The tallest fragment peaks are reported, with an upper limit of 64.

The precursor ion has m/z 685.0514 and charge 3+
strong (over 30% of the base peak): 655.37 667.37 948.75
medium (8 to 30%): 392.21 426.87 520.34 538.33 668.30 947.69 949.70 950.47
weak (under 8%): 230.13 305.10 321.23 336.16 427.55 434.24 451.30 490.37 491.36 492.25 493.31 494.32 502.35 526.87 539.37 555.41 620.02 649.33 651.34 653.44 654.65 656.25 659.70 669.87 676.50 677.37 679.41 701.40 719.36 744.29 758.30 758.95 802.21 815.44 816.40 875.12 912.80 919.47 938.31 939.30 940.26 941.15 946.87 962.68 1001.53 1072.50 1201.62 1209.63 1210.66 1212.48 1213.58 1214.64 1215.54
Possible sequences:
* (tmtpro)-K(tmtpro)DEAGENYSK(tmtpro) [99%]
Chemical formula: C71[13C]21H148N16[15N]6O29
Theoretical neutral mass: 2052.1309 Da
Precursor mass error: +0.7 ppm
Matched intensity: 13%
Backbone bonds with an ion: 7 of 9
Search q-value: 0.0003
Measured neutral mass: 2052.132 Da
Residues the ladder does not order: K1-D2, G5-E6
Fragment ions:
| m/z | ion |
|---|---|
| 451.30 | y1 |
| 538.33 | y2 |
| 701.40 | y3 |
| 815.44 | y4 |
| 1001.53 | y6 |
| 1072.50 | y7 |
| 1201.62 | y8 |
| 426.87 | b2++ |
| 620.02 | b6++ |
| 520.34 | y2-H2O |
| 539.37 | y2 isotope |
| 816.40 | y4 isotope |

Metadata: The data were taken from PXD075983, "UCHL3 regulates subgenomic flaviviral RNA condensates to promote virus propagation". The specimen is from Homo sapiens. Experimental condition: strain: HEK293; material: streptavidin pulldown of cell lysate; extract: biotinylated proteins (BASU proximity labelling, streptavidin enrichment); mixed conditions: ZIKV sfRNA-BoxB or control RNA motif, Zika virus or mock infection. Cleaved with trypsin. The fragmentation method was CID, and the measurements were made on Q Exactive HF. Low-resolution MS/MS; allow 0.5 m/z on fragment masses.